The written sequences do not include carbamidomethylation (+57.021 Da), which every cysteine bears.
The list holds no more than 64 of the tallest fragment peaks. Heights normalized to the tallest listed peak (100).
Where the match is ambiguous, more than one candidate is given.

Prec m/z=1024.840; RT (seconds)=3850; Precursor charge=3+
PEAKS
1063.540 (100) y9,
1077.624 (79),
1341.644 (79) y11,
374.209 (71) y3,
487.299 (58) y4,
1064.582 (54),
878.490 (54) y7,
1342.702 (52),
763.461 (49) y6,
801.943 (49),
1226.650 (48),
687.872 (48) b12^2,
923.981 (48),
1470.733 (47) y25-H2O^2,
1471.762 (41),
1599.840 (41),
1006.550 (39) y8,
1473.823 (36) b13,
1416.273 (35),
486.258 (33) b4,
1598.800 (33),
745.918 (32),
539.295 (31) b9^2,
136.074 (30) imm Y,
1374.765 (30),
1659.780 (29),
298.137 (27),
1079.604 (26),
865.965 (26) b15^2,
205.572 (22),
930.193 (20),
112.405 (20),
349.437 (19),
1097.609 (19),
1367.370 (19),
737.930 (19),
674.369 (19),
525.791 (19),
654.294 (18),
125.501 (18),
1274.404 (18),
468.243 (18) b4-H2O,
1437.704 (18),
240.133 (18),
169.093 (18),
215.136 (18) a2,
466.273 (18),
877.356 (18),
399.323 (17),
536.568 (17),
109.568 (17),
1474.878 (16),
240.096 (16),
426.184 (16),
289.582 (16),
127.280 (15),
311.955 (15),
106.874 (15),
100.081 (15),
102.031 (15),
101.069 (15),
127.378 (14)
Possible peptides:
1. LEKDILDHLPAEVQEDYGQDYILAQR isolated at M+1 (moderate, 70%)
2. LEKDILDHLPAEVQ[+0.9840]EDYGQDYILAQR (very low, 20%)
Deamidation and a 13C precursor both add about 1 Da.
Source protein: 17-beta-hydroxysteroid dehydrogenase type 2 (HSD17B2, P37059)
Residues: 279-304
Organism: Homo sapiens
Observed mass: 3071.498 Da (M+1 peak)

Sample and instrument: The sample comes from Homo sapiens. The sample was digested using trypsin. These are HCD spectra.